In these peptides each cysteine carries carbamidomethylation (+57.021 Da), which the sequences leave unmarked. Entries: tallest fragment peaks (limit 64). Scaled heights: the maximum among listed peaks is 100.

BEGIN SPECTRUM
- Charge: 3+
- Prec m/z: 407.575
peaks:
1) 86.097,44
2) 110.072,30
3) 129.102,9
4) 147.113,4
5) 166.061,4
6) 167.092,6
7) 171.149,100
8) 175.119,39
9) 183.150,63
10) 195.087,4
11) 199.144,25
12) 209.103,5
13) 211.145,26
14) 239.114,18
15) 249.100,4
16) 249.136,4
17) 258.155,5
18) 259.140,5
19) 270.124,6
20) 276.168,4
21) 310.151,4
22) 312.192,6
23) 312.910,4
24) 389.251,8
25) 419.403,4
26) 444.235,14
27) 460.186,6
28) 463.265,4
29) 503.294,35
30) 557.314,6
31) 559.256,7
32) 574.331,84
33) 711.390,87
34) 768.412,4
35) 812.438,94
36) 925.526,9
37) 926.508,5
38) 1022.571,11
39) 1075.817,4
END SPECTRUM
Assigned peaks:
- y1, 175.119
- y2, 276.168
- y3, 389.251
- y4, 503.294
- y5, 574.331
- y6, 711.390
- y7, 812.438
- y8, 925.526
- y8(2+), 463.265
- y9, 1022.571
- b2, 199.144
- y2-H2O, 258.155
- y2-NH3, 259.140
- a2, 171.149
- int. PL-CO, 183.150
- int. HA, 209.103
- int. PL, 211.145
- int. TH, 239.114
- int. THA, 310.151
- int. PLT, 312.192
- imm. L/I, 86.097
- imm. H, 110.072
Candidate: VVPLTHANLTR 0.99
Chemical formula: C54H93N17O15
Calculated mass: 1219.7037 Da
Matched intensity: 88%
Bond coverage: 9 of 10

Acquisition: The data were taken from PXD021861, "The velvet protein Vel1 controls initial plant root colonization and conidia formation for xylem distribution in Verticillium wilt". The material is from Verticillium dahliae JR2. Experimental condition: strain: JR2; material: mycelium; medium: potato dextrose medium; time: 72 h growth; extract: GFP-Trap affinity pull-down. The sample was digested using trypsin. The peptides were measured on Q Exactive HF. Processing: isotope clusters collapsed and converted to charge 1; other peaks left as measured.